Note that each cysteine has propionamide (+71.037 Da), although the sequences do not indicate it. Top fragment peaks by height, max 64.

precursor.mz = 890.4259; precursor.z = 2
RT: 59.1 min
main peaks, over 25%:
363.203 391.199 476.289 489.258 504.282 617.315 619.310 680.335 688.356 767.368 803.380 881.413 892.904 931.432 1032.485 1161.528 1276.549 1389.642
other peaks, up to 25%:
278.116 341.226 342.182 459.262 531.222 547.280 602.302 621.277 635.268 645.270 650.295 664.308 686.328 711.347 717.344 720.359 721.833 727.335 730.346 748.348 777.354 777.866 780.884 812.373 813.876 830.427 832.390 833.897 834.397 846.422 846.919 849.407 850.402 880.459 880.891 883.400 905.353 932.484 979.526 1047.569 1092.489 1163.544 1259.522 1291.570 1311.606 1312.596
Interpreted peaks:
  278.12 b3
  363.20 a4
  391.20 b4
  476.29 a5
  489.26 y3
  504.28 b5
  617.32 y4
  619.31 b6
  686.33 y11-H2O(2+)
  688.36 y5
  720.36 a7
  730.35 b7-H2O
  748.35 b7
  803.38 y6
  849.41 b8
  881.41 prec-H2O(2+)
  931.43 y7
  1032.49 y8
  1092.49 b10
  1161.53 y9
  1163.54 b11
  1259.52 y10-NH3
  1276.55 y10
  1291.57 b12
  1389.64 y11
Peptide matches:
1. YGGLLDETQDAQWQR (99%)
Elemental formula: C77H114N22O27
Monoisotopic mass: 1778.8224 Da
Precursor mass error: +8.4 ppm
Share of listed intensity explained: 63%
Bonds covered: 10 of 14
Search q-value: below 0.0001
From protein: Inositol hexakisphosphate and diphosphoinositol-pentakisphosphate kinase 1 (PPIP5K1, Q6PFW1)

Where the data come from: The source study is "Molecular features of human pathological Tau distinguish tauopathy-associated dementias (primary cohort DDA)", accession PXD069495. The biological material was derived from Homo sapiens. Experimental condition: material: cerebral cortex; clinical group: chronic traumatic encephalopathy; extract: sarkosyl-insoluble fraction. Enzyme: trypsin. The peptides were measured on timsTOF Pro.